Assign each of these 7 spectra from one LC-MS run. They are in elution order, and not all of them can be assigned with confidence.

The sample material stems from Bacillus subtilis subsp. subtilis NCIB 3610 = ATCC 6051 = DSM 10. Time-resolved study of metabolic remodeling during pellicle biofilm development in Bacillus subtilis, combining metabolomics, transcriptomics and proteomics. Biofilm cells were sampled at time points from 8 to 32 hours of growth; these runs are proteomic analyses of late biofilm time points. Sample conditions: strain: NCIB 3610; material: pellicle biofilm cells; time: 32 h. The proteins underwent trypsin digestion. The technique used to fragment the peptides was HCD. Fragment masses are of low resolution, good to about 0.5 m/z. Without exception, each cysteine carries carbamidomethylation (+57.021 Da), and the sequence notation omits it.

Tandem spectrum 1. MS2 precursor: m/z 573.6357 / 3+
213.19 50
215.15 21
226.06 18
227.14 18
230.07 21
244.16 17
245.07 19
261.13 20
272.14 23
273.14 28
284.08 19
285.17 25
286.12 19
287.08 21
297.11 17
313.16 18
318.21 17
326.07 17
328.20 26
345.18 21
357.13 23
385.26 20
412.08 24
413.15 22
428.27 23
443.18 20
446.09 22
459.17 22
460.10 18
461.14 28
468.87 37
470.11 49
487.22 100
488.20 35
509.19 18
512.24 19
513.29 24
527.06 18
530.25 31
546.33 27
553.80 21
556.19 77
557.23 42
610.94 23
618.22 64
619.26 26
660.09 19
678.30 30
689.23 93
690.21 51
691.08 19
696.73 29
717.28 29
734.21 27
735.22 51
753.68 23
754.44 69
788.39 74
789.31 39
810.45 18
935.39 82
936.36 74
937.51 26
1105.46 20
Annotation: 487.22 (y4) | 244.16 (y4++) | 618.22 (y5 +M) | 689.23 (y6 +A) | 345.18 (y6++) | 788.39 (y7 +V) | 935.39 (y8 +F) | 1105.46 (y10 +GL) | 610.94 (y11++ +N(deam)) | 696.73 (y13++ +GN) | 753.68 (y14++ +D) | 810.45 (y15++ +I) | 213.19 (b2 +VI) | 328.20 (b3 +D) | 385.26 (b4 +G) | 357.13 (a4) | 488.20 (y4 M+1) | 619.26 (y5 M+1) | 690.21 (y6 M+1) | 789.31 (y7 M+1)
Candidates:
1. VIDGNN(deam)GLFVAMPSKR	probable, 85%
From protein: Putative septation protein SpoVG (spoVG, P28015) | Residues: 36-51 | Neutral mass: 1717.885 Da | Residues the ladder does not order: G7-L8, P13-R16

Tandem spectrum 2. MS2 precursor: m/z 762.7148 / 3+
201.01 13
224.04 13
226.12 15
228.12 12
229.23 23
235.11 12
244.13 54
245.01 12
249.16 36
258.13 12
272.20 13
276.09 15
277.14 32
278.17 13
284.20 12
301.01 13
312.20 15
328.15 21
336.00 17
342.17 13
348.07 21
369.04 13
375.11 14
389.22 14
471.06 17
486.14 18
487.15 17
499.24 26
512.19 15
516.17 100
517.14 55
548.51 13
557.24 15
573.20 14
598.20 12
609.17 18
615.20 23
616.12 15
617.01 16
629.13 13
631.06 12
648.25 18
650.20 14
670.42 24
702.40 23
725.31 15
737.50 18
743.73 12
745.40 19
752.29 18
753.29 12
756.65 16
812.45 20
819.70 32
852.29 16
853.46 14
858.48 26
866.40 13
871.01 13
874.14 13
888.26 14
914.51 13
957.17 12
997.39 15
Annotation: 244.13 (y2 +PK) | 871.01 (y15++) | 745.40 (b7) | 858.48 (b8 +L) | 702.40 (b12++) | 258.13 (a2) | 629.13 (b11++ or y17+++) | 914.51 (b16++ or y16++) | 756.65 (precursor-H2O+++)
Candidates:
1. REDGSAELTHCFPVDITIPK picked at isotope +1	probable, 95%
From protein: Stage VI sporulation protein D (spoVID, P37963) | Residues: 80-99 | Neutral mass: 2285.123 Da (M+1 peak) | Residues the ladder does not order: R1-S5, A6-E7, T9-F12, P13-I18, P19-K20

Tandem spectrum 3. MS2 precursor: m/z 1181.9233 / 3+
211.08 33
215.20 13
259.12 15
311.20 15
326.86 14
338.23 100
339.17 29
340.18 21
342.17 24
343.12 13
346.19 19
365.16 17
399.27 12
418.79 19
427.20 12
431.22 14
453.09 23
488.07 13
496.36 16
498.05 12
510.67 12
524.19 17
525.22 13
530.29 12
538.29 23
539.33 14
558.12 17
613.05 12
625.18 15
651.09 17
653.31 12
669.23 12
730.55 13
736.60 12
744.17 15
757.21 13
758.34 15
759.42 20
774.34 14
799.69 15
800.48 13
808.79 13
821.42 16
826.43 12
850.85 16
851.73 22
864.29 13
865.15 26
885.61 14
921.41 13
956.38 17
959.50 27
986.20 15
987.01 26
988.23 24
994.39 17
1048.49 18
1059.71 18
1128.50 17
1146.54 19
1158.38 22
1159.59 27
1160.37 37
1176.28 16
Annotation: 338.23 (y2 +YR) | 453.09 (y3 +D) | 524.19 (y4 +A) | 1158.38 (y10) | 759.42 (y13++ +MID) | 558.12 (b6) | 758.34 (b8 +SL) | 1059.71 (b11 +TVT) | 1146.54 (b12 +S) | 851.73 (b18++) | 669.23 (y5-H2O) | 1128.50 (b12-H2O) | 530.29 (b11++ or a6)
Candidates:
1. KLGDGSSLTVTSPISGNSLPLMIDGDGEIYADYR picked at isotope +2	probable, 90%
From protein: Uncharacterized protein YphF (yphF, P39911) | Residues: 155-188 | Neutral mass: 3542.748 Da (M+2 peak) | Residues the ladder does not order: K1-S6, S7-L8, T9-T11, P13-S18, L19-L21, M22-D24, G25-Y30, Y33-R34

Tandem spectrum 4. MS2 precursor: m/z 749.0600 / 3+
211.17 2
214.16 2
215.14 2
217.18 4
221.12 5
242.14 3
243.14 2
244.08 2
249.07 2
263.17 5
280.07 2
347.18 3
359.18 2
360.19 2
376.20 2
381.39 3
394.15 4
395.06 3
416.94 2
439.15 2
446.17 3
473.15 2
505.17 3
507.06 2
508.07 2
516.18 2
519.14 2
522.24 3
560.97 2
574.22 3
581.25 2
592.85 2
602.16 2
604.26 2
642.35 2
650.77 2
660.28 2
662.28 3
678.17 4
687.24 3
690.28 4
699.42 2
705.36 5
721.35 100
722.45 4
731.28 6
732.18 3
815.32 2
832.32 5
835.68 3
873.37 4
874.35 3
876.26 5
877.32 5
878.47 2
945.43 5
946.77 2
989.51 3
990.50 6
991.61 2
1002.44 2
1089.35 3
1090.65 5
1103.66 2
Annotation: 347.18 (y3 +AEK) | 446.17 (y4 +V) | 574.22 (y5 +Q) | 687.24 (y6 +L) | 873.37 (y8 +GE) | 1002.44 (y9 +E) | 214.16 (b2 +NV) | 832.32 (b7) | 945.43 (b8 +L) | 815.32 (b7-NH3) | 874.35 (y8 M+1)
Candidates:
1. NVTWLM(ox)ALPISEGELQVAEK picked at isotope +1	probable, 90%
From protein: Immunity protein YqcF (yqcF, P45941) | Residues: 147-166 | Neutral mass: 2244.158 Da (M+1 peak) | Residues the ladder does not order: N1-V2, T3-A7, P9-S11, G13-E14, A18-K20

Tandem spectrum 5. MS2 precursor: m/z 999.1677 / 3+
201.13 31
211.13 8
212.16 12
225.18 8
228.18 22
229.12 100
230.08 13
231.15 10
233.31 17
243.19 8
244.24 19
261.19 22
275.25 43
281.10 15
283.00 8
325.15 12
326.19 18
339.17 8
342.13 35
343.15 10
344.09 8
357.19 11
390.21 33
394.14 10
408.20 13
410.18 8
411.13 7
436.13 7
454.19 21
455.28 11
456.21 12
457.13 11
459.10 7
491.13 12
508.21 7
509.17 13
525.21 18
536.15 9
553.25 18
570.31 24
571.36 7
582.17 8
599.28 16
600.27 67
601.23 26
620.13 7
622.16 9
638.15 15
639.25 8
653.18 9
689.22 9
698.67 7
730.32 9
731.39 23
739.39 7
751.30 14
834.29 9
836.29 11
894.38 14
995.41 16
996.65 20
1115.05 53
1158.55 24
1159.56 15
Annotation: 275.25 (y2 +KK) | 390.21 (y3 +N(deam)) | 600.27 (y5 +PI) | 731.39 (y6 +M) | 894.38 (y7 +Y) | 995.41 (y8 +T) | 1158.55 (y9 +Y) | 739.39 (y12++ +TAF) | 1115.05 (y18++) | 229.12 (b2 +VE) | 342.13 (b3 +L) | 456.21 (b4 +N) | 570.31 (b5 +N) | 211.13 (b2-H2O) | 553.25 (b5-NH3) | 201.13 (a2) | 571.36 (b5 M+1) | 601.23 (y5 M+1) | 1159.56 (y9 M+1)
Candidates:
1. VELNNPTPYFTELTAFYTYMPIN(deam)KK	confident, 98%
From protein: Oligopeptide ABC transporter periplasmic oligopeptide-binding protein OppA (oppA, A0A165B611) | Residues: 172-196 | Neutral mass: 2994.481 Da | Residues the ladder does not order: V1-E2, P6-T7, P8-L13, T14-F16, P21-I22

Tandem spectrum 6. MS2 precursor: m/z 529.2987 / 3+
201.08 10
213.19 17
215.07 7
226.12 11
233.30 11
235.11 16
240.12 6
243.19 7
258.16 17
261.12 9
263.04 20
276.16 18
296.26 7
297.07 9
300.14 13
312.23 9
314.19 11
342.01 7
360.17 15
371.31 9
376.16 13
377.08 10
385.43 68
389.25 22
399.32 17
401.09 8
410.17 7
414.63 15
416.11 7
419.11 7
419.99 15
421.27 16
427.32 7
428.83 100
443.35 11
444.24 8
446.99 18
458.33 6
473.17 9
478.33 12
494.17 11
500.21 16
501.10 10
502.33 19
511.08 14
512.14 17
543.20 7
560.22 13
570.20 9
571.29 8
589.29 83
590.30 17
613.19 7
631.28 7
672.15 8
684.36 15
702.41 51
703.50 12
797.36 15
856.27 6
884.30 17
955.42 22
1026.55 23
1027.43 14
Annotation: 276.16 (y2 +EK) | 389.25 (y3 +L) | 502.33 (y4 +L) | 589.29 (y5 +S) | 702.41 (y6 +L) | 955.42 (y9 +GT(-h2o)L) | 478.33 (y9++) | 1026.55 (y10 +A) | 570.20 (y11++ +I) | 300.14 (b3 +SPD) | 446.99 (b4 +F) | 560.22 (b5 +I) | 631.28 (b6 +A) | 884.30 (b9 +GT(-h2o)L) | 258.16 (y2-H2O) | 684.36 (y6-H2O) | 613.19 (b6-H2O) | 419.11 (a4) | 590.30 (y5 M+1) | 703.50 (y6 M+1) | 1027.43 (y10 M+1)
Candidates:
1. SPDFIAGT(-h2o)LLSLLEK	likely, 70%
Neutral mass: 1584.874 Da

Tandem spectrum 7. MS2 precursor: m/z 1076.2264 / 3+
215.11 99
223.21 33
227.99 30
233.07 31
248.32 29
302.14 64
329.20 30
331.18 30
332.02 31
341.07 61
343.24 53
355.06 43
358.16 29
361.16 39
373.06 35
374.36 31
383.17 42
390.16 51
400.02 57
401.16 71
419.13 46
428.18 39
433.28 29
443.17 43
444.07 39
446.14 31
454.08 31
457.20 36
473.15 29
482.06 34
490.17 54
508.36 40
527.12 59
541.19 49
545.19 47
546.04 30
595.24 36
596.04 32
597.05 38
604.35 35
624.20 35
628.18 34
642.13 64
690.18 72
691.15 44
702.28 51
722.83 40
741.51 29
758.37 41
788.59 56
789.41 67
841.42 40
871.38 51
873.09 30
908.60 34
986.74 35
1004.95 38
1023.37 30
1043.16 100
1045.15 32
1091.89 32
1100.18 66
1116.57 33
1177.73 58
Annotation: 390.16 (y4) | 690.18 (y6 +HY) | 986.74 (y18++) | 1043.16 (y19++ +I) | 1177.73 (y22++ +GVL) | 215.11 (b2 +TI) | 302.14 (b3 +S) | 741.51 (b8-H2O)
Candidates:
1. TISGDGEVIGVLIGENVQSIAQELIHYGADK picked at isotope +1	possible, 60%
2. TISGDGEVIGVLIGEN(deam)VQSIAQELIHYGADK	unlikely, 15%
3. TISGDGEVIGVLIGENVQ(deam)SIAQELIHYGADK	unlikely, 5%
Neutral mass: 3225.657 Da (M+1 peak)